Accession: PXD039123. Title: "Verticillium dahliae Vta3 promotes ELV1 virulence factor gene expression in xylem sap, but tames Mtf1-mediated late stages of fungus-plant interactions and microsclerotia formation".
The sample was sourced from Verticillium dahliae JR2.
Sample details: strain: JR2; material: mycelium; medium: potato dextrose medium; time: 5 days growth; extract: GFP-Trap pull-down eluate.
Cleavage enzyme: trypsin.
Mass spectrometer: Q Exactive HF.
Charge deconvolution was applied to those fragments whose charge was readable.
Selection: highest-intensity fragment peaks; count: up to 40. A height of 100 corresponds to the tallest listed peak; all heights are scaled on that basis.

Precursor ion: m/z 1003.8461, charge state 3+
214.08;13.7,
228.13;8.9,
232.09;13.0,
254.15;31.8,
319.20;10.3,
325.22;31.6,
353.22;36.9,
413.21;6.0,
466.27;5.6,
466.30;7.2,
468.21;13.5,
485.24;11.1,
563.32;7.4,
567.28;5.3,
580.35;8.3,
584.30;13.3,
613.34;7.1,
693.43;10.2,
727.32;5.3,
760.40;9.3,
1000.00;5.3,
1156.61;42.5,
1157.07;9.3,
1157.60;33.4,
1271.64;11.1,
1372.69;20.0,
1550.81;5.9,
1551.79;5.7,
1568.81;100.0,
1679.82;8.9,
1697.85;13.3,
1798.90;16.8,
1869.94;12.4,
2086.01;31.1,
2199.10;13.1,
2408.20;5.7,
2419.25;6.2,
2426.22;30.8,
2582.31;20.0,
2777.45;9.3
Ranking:
1. (+57.02)-SSPVGVINLSEATEPVTDGPNKFFFTAK | medium, 65%
2. something unlisted | very low, 35%
Precursor neutral mass: 3008.516 Da
Assignments:
319.20 → y3 +TAK
466.27 → y4 +F
760.40 → y6 +FF
1156.61 → y10
1271.64 → y11 +D
1372.69 → y12 +T
1568.81 → y14 +PV
1697.85 → y15 +E
1798.90 → y16 +T
1869.94 → y17 +A
1000.00 → y18 2+ +E
2086.01 → y19 +S
2199.10 → y20 +L
1157.07 → y21 2+ +N
2426.22 → y22 +I
2582.31 → y24 +GV
232.09 → b2 +(+57.02)-SS
485.24 → b5 +PVG
584.30 → b6 +V
1550.81 → y14-H2O
1551.79 → y14-NH3
2408.20 → y22-H2O
214.08 → b2-H2O
228.13 → int. IN
254.15 → int. PVG
353.22 → int. PVGV
413.21 → int. PVTD
466.30 → int. PVGVI
567.28 → int. PVTDGP
580.35 → int. PVGVIN